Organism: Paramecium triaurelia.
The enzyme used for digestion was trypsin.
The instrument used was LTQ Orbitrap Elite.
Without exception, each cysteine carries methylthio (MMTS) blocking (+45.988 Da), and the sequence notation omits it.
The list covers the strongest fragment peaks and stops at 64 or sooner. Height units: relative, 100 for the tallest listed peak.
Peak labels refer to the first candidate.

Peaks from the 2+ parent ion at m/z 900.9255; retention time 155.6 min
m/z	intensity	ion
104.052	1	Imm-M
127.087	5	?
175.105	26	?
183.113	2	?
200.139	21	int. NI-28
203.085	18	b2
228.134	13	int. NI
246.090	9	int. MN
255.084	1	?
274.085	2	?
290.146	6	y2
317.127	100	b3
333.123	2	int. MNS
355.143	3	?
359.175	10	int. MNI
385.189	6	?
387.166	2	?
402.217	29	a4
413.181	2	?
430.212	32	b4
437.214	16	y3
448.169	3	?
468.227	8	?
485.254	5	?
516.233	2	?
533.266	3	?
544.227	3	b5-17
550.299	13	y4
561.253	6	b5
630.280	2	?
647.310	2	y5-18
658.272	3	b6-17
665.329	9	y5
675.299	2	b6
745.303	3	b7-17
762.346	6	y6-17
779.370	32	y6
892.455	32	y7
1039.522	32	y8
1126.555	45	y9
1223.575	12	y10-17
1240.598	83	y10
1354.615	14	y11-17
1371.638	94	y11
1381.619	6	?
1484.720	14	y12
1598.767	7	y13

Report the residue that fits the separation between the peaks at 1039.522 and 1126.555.
The residue matching the gap of 87.033 is serine (S), residue mass 87.032.

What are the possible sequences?
AMNIMNSFINDIFDR
ID confidence: 99%

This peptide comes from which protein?
Core Histone H2A/H2B/H3 domain-containing protein (POCTA_138.1.T1330048, A0A8S1XTH8, Paramecium octaurelia), residues 62 to 76 (other genes whose proteins hold it: 9).